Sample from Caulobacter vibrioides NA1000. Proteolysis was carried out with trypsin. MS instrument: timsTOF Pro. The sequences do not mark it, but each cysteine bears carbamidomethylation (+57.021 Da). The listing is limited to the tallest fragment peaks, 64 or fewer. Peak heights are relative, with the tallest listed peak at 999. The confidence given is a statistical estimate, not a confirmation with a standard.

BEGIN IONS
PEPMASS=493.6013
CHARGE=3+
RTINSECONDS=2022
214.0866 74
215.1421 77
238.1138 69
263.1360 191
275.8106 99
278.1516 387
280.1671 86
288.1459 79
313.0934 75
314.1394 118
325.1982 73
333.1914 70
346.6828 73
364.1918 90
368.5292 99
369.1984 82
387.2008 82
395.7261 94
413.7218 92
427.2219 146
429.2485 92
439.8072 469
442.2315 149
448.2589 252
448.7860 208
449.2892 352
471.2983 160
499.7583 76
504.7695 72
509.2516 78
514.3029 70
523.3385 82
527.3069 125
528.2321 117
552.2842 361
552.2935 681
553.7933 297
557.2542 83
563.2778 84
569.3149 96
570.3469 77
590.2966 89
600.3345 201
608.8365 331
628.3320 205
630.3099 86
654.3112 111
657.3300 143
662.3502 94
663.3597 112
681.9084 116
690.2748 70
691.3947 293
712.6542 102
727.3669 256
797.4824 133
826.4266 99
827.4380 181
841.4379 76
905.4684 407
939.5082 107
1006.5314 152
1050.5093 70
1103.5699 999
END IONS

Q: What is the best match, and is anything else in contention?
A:
1) YVIPTDKVDAVMK - 99%

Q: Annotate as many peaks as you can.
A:
- 263.14: b2
- 278.15: y2
- 368.53: y10^3
- 395.73: y7^2
- 448.26: y4
- 552.29: y10^2
- 563.28: y5
- 608.84: y11^2
- 662.35: y6
- 905.47: y8
- 1006.53: y9
- 1103.57: y10